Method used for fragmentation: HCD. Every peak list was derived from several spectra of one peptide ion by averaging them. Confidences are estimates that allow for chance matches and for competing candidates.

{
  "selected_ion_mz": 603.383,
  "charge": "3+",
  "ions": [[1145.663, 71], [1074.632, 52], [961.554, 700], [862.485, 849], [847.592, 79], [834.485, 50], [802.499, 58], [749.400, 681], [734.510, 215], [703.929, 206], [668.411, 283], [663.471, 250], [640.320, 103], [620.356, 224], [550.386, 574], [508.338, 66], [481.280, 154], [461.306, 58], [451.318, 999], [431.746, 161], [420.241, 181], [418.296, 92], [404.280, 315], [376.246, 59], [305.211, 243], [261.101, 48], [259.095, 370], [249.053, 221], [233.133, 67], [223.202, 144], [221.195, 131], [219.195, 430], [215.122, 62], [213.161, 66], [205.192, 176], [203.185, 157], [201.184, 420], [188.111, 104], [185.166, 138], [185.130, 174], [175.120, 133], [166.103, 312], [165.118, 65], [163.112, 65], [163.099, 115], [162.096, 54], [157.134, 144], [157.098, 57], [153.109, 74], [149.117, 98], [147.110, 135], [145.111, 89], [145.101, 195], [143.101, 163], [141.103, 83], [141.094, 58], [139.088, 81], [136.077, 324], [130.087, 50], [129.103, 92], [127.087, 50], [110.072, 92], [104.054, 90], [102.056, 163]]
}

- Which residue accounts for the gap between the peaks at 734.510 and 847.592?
  The gap equals 113.082 and corresponds to leucine or isoleucine (L/I), which has a residue mass of 113.084.

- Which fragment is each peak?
  - y1 +K[+304.2054], 451.318
- y2 +V, 550.386
- y3 +L, 663.471
- y4 +A, 734.510
- y5 +I, 847.592
- b1 +[+304.2054]-V, 404.280
- b3 +TD, 620.356
- b4 +E, 749.400
- b5 +L, 862.485
- b6 +V, 961.554
- b7 +I, 1074.632
- b8 +A, 1145.663
- a5, 834.485
- int IA-28, 157.134
- int IA, 185.130
- int LV-28, 185.166
- int LV, 213.161
- immonium E, 102.056
- whole tag, 305.211

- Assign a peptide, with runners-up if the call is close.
  [+304.2054]-VTDELVIALVK[+304.2054], very strong